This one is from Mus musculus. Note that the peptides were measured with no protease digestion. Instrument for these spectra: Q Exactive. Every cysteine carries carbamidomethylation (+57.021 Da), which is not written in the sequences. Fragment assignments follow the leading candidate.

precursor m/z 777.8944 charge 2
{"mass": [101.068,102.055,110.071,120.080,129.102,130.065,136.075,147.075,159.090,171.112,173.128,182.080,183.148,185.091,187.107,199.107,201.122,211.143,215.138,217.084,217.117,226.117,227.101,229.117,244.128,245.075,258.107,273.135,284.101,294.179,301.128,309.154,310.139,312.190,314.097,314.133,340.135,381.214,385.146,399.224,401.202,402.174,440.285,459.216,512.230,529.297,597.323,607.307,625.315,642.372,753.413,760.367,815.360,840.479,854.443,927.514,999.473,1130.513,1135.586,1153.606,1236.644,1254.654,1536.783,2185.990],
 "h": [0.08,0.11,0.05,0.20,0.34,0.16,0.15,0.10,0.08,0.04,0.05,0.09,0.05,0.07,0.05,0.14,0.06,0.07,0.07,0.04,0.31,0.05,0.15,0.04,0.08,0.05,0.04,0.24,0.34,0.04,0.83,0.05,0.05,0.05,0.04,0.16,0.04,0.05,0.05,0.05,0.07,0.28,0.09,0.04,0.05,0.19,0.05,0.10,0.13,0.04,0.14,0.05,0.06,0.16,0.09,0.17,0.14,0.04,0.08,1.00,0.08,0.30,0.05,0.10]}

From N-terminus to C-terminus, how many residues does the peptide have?
Peptide length = 14 residues.

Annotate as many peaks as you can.
1153.606 → y11
301.128 → b2
284.101 → b2-NH3
217.117 → y2
1254.654 → y12
402.174 → b3
273.135 → a2
529.297 → y5
927.514 → y9
314.133 → internal PES
840.479 → y8
227.101 → internal PE
199.107 → y2-H2O
625.315 → internal PESPTI
102.055 → y1-H2O
440.285 → internal PTIK
1236.644 → y12-H2O
159.090 → imm(W)
1135.586 → y11-H2O
185.091 → internal SP
401.202 → y4
215.138 → internal TI
385.146 → b3-NH3
399.224 → internal SPTI
312.190 → internal PTI
512.230 → internal PESPT
294.179 → internal PTI-H2O

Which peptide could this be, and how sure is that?
NWTPESPTIKPSPT, near certain, 99%

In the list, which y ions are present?
y2, y4, y5, y8, y9, y11 and y12.

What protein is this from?
Thioredoxin-dependent peroxide reductase, mitochondrial (Prdx3, P20108), residues 233 to 246 (shared; other genes: 1).

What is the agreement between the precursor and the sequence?
Theoretical m/z 777.8936; mass error +1.1 ppm.